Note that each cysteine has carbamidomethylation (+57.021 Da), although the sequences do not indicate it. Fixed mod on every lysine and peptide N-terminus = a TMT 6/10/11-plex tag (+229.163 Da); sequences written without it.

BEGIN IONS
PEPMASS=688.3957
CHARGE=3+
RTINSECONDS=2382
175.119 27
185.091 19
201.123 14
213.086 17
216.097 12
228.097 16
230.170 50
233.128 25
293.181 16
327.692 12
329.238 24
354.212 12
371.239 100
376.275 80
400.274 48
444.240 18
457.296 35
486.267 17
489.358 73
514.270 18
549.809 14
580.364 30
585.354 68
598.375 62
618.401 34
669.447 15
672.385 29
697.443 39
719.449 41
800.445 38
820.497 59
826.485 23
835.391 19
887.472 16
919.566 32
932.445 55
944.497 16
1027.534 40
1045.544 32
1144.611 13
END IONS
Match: GGLQSQSGTVVTTEIK [near certain]
Elemental formula: C83[13C]8H157N21[15N]2O30 | Precursor mass error: -1.1 ppm | Intensity explained: 52% | Bond coverage: 13 of 15 | Protein's organism: Homo sapiens | Observed mass: 2062.165 Da
Peak annotations:
ion	m/z
int(TV)	201.123
int(QS)	216.097
tag ion	230.170
y1+	376.275
b3+	457.296
y2+	489.358
b4+	585.354
y3+	618.401
b5+	672.385
y4+	719.449
b6+	800.445
y5+	820.497
b7+	887.472
y6+	919.566
b8+	944.497
b9-H2O+	1027.534
b9+	1045.544
b10+	1144.611

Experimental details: Taxonomy: Homo sapiens. Recorded for this sample: strain: SaOS-2; material: osteosarcoma cells; tmt mix: MST4 overexpression and empty vector control, three replicates each. The protease used was trypsin. Instrument used: Orbitrap Fusion. Fragmentation used: HCD.